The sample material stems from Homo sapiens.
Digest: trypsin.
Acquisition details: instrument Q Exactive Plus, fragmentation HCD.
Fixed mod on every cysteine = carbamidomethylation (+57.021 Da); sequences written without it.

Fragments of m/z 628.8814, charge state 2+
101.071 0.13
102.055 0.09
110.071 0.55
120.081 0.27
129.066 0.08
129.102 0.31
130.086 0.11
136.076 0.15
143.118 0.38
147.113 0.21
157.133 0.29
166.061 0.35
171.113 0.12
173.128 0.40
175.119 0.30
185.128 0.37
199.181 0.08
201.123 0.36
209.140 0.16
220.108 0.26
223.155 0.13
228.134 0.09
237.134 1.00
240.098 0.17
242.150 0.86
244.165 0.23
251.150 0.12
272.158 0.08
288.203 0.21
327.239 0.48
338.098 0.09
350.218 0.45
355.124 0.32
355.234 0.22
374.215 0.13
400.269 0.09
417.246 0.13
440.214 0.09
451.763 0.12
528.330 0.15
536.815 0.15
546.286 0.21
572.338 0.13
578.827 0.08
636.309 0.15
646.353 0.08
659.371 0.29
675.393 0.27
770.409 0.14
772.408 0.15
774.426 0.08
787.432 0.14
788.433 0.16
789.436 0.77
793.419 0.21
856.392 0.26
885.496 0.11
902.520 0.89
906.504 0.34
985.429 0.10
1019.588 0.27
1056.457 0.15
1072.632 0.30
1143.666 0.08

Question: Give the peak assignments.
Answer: [(147.113, "y1"), (244.165, "y2"), (400.269, "y3"), (528.330, "y4"), (675.393, "y5"), (789.436, "y6"), (902.520, "y7"), (451.763, "y7++"), (1072.632, "y9"), (536.815, "y9++"), (1143.666, "y10"), (572.338, "y10++"), (185.128, "b2"), (242.150, "b3"), (355.234, "b4"), (129.102, "y1-H2O"), (130.086, "y1-NH3"), (772.408, "y6-NH3"), (885.496, "y7-NH3"), (157.133, "a2"), (327.239, "a4"), (101.071, "imm(Q)"), (120.081, "imm(F)")]

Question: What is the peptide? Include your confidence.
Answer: LAGIINFQRPK (very strong)
Probably mixed in: VHILGSFQNIK, charge 2, m/z 628.36; its peaks: b2 237.134, b3 350.218, y7 793.419, y8 906.504, y9 1019.588